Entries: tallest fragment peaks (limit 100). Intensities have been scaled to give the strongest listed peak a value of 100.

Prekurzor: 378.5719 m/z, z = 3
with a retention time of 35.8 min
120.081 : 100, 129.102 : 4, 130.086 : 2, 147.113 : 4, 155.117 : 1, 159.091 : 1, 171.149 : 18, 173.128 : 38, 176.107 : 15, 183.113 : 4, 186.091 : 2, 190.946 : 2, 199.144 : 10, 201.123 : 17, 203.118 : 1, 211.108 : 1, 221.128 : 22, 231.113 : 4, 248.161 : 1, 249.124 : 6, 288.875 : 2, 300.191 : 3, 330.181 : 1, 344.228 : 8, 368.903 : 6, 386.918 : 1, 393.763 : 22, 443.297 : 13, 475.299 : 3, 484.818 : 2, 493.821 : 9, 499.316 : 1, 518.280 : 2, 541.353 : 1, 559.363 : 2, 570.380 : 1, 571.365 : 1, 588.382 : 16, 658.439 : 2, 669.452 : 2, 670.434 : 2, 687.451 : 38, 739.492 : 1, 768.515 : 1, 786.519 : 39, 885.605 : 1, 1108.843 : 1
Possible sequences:
#1 FTVVVLRATK 0.99
Mods: none
Elemental formula: C53H92N14O13
Theoretical neutral mass: 1132.6968 Da
Precursor mass error: -2.6 ppm
Protein's organism: Homo sapiens
Precursor neutral mass: 1132.694 Da
Ion assignments: 120.08 (imm(F)), 786.52 (y7), 687.45 (y6), 173.13 (internal TV-CO), 221.13 (a2), 393.76 (y7²⁺), 171.15 (internal VV-CO), 201.12 (internal TV), 588.38 (y5), 443.30 (y8²⁺), 199.14 (internal VV), 493.82 (y9²⁺), 344.23 (y6²⁺), 249.12 (b2), 129.10 (y1-H2O), 231.11 (b2-H2O), 183.11 (internal TV-H2O), 147.11 (y1), 475.30 (y4), 300.19 (internal TVV), 484.82 (y9-H2O²⁺), 130.09 (y1-NH3), 330.18 (b3-H2O), 248.16 (y2), 768.52 (y7-H2O)

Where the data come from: Origin (species): Homo sapiens. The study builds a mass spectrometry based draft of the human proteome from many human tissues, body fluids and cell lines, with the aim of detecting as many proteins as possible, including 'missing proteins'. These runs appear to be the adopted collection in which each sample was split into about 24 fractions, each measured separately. The digest was prepared with trypsin. The method of fragmentation was HCD.